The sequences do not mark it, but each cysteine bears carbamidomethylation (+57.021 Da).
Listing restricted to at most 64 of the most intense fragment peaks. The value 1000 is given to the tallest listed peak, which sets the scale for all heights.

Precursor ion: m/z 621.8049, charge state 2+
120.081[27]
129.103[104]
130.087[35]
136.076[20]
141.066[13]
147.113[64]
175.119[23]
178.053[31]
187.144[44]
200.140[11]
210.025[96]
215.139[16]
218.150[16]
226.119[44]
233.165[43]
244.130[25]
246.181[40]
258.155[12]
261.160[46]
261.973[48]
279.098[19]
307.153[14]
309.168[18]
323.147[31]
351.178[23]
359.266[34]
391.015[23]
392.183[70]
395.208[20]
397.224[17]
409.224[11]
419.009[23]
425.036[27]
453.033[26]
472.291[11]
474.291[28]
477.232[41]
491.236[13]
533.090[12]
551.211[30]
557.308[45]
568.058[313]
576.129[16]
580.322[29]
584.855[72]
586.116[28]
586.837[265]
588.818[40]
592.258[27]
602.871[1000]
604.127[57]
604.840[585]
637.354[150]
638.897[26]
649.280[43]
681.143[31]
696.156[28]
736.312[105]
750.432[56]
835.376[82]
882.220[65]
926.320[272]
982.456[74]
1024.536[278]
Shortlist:
1. FLFVSGN(deam)GSDAK - fairly confident
Calculated mass: 1241.5928 Da; Matched intensity: 15%; Backbone bonds with an ion: 8 of 11; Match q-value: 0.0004; Protein's organism: Chlamydomonas reinhardtii; Measured neutral mass: 1241.595 Da
Peak assignments: 147.113 y1 | 218.150 y2 | 477.232 y5 | 592.258 y6 | 649.280 y7 | 736.312 y8 | 835.376 y9 | 982.456 y10 | 261.160 b2 | 129.103 y1-H2O | 130.087 y1-NH3 | 200.140 y2-H2O | 233.165 a2 | 120.081 imm. F

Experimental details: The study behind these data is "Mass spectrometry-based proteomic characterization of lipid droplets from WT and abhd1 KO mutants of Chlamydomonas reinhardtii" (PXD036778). Sample species: Chlamydomonas reinhardtii. Sample details: material: isolated lipid droplets; treatment: nitrogen starvation; genotype: wild type. Enzyme used for proteolysis: trypsin. Acquisition was done on Q Exactive HF.